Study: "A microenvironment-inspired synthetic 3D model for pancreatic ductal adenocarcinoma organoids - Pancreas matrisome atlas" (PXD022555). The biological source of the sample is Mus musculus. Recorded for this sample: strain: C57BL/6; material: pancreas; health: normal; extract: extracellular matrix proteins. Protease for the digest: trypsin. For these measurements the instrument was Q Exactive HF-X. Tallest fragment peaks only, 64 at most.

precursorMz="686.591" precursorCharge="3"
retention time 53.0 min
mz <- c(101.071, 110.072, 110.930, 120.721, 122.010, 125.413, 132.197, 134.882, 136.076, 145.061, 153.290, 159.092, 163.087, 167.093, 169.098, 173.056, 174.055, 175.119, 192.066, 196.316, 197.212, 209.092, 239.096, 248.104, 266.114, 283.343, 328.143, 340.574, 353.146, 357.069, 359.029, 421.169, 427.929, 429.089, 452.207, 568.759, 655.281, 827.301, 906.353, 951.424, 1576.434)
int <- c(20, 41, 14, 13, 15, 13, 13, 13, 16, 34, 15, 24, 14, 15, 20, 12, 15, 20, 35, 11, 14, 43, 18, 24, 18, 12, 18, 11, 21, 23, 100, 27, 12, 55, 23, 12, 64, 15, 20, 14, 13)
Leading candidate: AWGHPC[Methylthio]EMC[Methylthio]PAQPHPC[Methylthio]R, probability 0.90
Molecular formula: C84H124N26O21S7 | Backbone bonds with an ion: 6 of 16 | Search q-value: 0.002 | Protein: Fibrillin-1 (Fbn1, Q61554) | Protein positions: 216-232
Peak labels:
mz,ion
101.07,Q immonium
110.07,H immonium
159.09,W immonium
175.12,y1
328.14,y5(2+)
421.17,y3
452.21,b4
655.28,y5
827.30,b7
951.42,y8